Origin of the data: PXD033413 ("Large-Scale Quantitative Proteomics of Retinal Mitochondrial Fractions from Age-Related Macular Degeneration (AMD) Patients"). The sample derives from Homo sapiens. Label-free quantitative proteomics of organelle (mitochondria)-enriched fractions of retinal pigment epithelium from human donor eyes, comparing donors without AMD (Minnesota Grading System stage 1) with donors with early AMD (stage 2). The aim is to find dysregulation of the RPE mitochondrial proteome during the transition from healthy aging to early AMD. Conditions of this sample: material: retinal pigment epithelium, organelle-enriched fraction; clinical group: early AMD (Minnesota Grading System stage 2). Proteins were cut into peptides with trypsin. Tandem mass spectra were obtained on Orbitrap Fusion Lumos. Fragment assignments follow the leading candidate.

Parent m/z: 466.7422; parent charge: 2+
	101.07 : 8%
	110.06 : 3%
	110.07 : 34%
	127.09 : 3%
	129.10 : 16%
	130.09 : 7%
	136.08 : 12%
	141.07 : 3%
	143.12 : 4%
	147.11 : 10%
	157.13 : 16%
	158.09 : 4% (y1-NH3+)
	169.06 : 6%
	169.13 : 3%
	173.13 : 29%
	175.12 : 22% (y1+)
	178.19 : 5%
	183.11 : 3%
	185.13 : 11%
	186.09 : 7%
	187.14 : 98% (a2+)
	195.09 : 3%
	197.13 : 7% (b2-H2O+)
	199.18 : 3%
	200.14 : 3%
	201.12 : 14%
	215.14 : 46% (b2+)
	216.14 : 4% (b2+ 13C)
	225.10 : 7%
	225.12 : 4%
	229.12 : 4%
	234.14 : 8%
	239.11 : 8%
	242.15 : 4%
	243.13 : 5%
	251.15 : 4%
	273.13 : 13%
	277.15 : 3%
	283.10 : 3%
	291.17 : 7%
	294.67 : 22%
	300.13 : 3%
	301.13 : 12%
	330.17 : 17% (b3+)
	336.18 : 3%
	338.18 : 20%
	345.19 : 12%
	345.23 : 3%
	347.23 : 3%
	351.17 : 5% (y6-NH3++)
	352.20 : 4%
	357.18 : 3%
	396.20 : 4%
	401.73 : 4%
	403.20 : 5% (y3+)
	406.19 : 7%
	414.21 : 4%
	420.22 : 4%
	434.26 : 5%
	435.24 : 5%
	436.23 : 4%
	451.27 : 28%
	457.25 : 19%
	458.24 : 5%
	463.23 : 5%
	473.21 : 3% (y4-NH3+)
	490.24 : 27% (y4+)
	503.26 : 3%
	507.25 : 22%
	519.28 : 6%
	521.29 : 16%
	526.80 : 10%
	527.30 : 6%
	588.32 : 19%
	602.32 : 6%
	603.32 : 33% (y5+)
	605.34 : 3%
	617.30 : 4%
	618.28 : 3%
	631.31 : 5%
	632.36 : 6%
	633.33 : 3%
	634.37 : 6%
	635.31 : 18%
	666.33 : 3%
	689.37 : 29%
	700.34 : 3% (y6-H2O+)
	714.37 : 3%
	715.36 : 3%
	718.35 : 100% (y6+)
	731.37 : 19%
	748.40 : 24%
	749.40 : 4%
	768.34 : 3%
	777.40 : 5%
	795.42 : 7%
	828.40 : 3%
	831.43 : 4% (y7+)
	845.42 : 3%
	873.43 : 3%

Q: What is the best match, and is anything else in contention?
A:
1. TLDISNNR, almost certain, 99%
Likely co-fragmented peptide: ANNLSSLSK (2+, m/z 467.25): y1+ 147.11, b2+ 186.09, y2+ 234.14, b3+ 300.13, y3+ 347.23, y4+ 434.26, y5+ 521.29, y6+ 634.37